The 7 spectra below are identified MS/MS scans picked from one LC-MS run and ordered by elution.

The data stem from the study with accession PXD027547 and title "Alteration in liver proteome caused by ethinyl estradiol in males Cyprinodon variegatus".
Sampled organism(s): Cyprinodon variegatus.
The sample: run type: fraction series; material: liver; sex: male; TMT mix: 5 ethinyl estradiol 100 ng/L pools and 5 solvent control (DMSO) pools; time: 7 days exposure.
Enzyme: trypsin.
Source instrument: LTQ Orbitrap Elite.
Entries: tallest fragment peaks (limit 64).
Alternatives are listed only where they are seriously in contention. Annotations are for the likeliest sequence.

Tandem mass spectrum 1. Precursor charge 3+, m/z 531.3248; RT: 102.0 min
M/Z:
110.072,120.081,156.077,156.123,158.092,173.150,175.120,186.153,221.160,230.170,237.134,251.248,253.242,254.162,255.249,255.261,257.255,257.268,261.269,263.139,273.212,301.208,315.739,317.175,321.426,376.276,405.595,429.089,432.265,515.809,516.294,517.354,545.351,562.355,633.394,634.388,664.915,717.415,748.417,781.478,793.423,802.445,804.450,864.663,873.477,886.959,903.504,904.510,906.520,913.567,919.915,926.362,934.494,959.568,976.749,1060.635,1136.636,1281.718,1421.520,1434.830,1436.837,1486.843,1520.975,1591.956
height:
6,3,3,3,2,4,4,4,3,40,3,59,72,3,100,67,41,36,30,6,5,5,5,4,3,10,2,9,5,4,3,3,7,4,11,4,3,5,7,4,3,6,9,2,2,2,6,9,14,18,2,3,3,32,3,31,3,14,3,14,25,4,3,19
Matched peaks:
| m/z | ion |
|---|---|
| 230.17 | tag ion |
| 959.57 | b4 |
| 1591.96 | precursor |
| 633.39 | y3 |
| 376.28 | y1 |
| 748.42 | y4 |
| 273.21 | a1 |
| 301.21 | b1 |
| 562.36 | y2 |
| 515.81 | b5 2+ |
| 934.49 | y5 |
Peptide call: (tmt)-AK(tmt)WDAWK(tmt) (prob. 0.90)
Mods: a TMT 6/10/11-plex tag on the N-terminus, a TMT 6/10/11-plex tag on K2 and a TMT 6/10/11-plex tag on K7
Intensity explained: 17%
Measured neutral mass: 1590.953 Da

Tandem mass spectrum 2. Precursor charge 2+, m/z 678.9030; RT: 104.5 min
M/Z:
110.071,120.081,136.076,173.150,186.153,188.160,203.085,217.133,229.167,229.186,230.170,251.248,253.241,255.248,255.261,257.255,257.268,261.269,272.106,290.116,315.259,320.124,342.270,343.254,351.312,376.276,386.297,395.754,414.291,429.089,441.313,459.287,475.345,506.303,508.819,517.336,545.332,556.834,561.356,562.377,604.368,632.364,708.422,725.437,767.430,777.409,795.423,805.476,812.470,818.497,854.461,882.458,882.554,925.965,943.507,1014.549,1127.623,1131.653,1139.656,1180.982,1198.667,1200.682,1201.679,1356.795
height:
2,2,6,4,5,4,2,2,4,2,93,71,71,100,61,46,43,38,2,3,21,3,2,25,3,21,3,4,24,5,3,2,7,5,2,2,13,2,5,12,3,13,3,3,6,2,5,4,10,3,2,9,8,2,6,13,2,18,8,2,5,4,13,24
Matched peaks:
| m/z | ion |
|---|---|
| 230.17 | tag ion |
| 343.25 | b1 |
| 1356.80 | precursor |
| 414.29 | b2 |
| 376.28 | y1 |
| 315.26 | a1 |
| 545.33 | b3 |
| 1014.55 | y7 |
| 632.36 | b4 |
| 562.38 | y3 |
| 812.47 | y5 |
| 882.46 | b6 |
| 475.35 | y2 |
| 767.43 | a5 |
| 136.08 | imm. Y |
| 943.51 | y6 |
| 795.42 | b5 |
| 604.37 | a4 |
| 725.44 | y4 |
| 386.30 | a2 |
| 290.12 | int AMS |
| 854.46 | a6 |
| 517.34 | a3 |
| 272.11 | int AMS-H2O |
| 777.41 | b5-H2O |
Peptide call: (tmt)-IAMSYSVK(tmt) (prob. 0.99)
Mods: a TMT 6/10/11-plex tag on the N-terminus and a TMT 6/10/11-plex tag on K8
Intensity explained: 37%
Measured neutral mass: 1355.791 Da

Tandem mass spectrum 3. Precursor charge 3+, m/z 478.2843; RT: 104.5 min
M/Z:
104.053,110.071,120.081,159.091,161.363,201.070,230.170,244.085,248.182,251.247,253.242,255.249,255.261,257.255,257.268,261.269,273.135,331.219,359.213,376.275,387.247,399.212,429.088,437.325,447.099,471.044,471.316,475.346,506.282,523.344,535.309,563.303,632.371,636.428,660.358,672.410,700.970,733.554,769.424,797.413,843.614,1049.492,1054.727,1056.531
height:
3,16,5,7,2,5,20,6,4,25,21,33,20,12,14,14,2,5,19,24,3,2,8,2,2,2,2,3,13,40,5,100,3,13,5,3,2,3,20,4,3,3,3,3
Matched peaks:
| m/z | ion |
|---|---|
| 563.30 | b3 |
| 523.34 | y2 |
| 376.28 | y1 |
| 769.42 | a5 |
| 230.17 | tag ion |
| 359.21 | b1 |
| 110.07 | imm. H |
| 506.28 | b2 |
| 636.43 | y3 |
| 331.22 | a1 |
| 660.36 | b4 |
| 120.08 | imm. F |
| 535.31 | a3 |
| 797.41 | b5 |
| 387.25 | y4 2+ |
| 399.21 | b5 2+ |
Peptide call: (tmt)-EFGPHLFK(tmt) (prob. 0.99)
Mods: a TMT 6/10/11-plex tag on the N-terminus and a TMT 6/10/11-plex tag on K8
Intensity explained: 59%
Measured neutral mass: 1431.831 Da

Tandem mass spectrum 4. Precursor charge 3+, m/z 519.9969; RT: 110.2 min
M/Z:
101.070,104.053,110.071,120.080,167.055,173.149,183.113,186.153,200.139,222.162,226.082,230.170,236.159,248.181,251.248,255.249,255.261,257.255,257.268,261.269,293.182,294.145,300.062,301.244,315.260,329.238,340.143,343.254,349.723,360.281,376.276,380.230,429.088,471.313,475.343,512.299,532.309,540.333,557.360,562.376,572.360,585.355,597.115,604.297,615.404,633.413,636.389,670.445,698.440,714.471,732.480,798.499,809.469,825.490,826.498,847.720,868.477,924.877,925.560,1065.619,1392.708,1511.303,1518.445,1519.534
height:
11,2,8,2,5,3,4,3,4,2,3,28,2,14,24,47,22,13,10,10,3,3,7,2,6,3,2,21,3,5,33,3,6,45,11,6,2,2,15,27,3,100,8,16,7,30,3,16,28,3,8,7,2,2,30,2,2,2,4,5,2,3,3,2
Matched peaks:
| m/z | ion |
|---|---|
| 585.36 | b3 |
| 471.31 | b2 |
| 376.28 | y1 |
| 633.41 | y4 |
| 826.50 | b5 |
| 230.17 | tag ion |
| 698.44 | b4 |
| 562.38 | y3 |
| 343.25 | b1 |
| 670.45 | a4 |
| 557.36 | a3 |
| 101.07 | imm. Q |
| 475.34 | y2 |
| 732.48 | y5 |
| 798.50 | a5 |
| 615.40 | y4-H2O |
| 315.26 | a1 |
| 1065.62 | b8-H2O |
| 925.56 | b6 |
| 714.47 | y5-H2O |
| 809.47 | b5-NH3 |
Peptide call: (tmt)-LQNLQVASVK(tmt) (prob. 0.99)
Mods: a TMT 6/10/11-plex tag on the N-terminus and a TMT 6/10/11-plex tag on K10
Intensity explained: 61%
Measured neutral mass: 1556.969 Da

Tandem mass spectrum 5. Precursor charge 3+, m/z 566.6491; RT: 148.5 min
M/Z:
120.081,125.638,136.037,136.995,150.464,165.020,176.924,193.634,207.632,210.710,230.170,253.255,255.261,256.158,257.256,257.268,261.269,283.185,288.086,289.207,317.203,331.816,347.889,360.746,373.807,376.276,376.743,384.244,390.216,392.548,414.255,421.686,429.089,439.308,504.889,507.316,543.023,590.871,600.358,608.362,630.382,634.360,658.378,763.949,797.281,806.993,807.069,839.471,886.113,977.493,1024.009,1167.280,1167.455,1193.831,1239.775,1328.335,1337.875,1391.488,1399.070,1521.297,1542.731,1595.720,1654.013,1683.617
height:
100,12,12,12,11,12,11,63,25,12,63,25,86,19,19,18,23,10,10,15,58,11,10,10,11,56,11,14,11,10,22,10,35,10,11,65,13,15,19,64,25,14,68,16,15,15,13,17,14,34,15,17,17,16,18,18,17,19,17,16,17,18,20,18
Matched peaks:
| m/z | ion |
|---|---|
| 120.08 | imm. F |
| 658.38 | b4 |
| 507.32 | y2 |
| 608.36 | y3 |
| 230.17 | tag ion |
| 317.20 | b1 |
| 376.28 | y1 |
| 977.49 | b7 |
| 630.38 | a4 |
| 414.26 | b2 |
| 289.21 | a1 |
Peptide call: (tmt)-SPPFFDGLTMK(tmt) (prob. 0.99)
Mods: a TMT 6/10/11-plex tag on the N-terminus and a TMT 6/10/11-plex tag on K11
Intensity explained: 38%
Measured neutral mass: 1696.925 Da

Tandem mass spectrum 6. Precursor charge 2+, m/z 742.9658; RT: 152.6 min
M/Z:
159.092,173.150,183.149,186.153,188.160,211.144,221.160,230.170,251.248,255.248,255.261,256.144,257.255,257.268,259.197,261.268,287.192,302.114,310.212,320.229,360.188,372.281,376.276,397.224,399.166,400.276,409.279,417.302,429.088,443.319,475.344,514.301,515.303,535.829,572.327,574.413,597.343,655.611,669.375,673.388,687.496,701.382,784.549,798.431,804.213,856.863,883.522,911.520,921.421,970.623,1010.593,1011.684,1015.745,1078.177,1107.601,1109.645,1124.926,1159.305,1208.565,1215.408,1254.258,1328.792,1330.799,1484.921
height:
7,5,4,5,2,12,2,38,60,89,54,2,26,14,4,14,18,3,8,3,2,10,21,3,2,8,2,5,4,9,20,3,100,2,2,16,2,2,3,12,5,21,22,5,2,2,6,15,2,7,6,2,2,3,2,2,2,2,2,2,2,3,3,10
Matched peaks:
| m/z | ion |
|---|---|
| 515.30 | b3 |
| 230.17 | tag ion |
| 784.55 | y5 |
| 701.38 | b4 |
| 376.28 | y1 |
| 475.34 | y2 |
| 287.19 | b1 |
| 574.41 | y3 |
| 911.52 | b6 |
| 673.39 | a4 |
| 372.28 | a2 |
| 1484.92 | precursor |
| 400.28 | b2 |
| 310.21 | int PLV |
| 159.09 | imm. W |
| 970.62 | y6 |
| 883.52 | a6 |
| 1010.59 | b7 |
| 798.43 | b5 |
| 687.50 | y4 |
| 259.20 | a1 |
| 397.22 | int WPL |
| 1109.65 | b8 |
| 409.28 | int PLVV |
| 399.17 | int DWP |
Peptide call: (tmt)-GLDWPLVVK(tmt) (prob. 0.99)
Mods: a TMT 6/10/11-plex tag on the N-terminus and a TMT 6/10/11-plex tag on K9
Intensity explained: 51%
Measured neutral mass: 1483.917 Da

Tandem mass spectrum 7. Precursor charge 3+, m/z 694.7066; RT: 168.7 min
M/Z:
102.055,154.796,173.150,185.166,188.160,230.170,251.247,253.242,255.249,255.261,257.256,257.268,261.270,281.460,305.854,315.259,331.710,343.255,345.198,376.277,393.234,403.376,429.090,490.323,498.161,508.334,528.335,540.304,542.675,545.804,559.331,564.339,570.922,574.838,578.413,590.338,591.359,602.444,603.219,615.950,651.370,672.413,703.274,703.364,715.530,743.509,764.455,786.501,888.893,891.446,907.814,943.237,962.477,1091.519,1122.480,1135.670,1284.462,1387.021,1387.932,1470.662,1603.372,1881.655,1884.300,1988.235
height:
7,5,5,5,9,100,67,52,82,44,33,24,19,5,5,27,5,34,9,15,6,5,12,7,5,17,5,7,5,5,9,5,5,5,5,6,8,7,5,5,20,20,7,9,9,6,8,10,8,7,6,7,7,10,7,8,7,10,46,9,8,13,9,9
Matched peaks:
| m/z | ion |
|---|---|
| 230.17 | tag ion |
| 651.37 | y4 |
| 376.28 | y1 |
| 1091.52 | b7 |
| 703.36 | b3 |
| 764.46 | y5 |
| 962.48 | b6 |
| 891.45 | b5 |
| 540.30 | b2 |
| 102.06 | imm. E |
| 393.23 | b1 |
| 564.34 | y3 |
Peptide call: (tmt)-YFYSTAEQVLSGMK(tmt) (prob. 0.90)
Mods: a TMT 6/10/11-plex tag on the N-terminus and a TMT 6/10/11-plex tag on K14
Intensity explained: 21%
Measured neutral mass: 2081.098 Da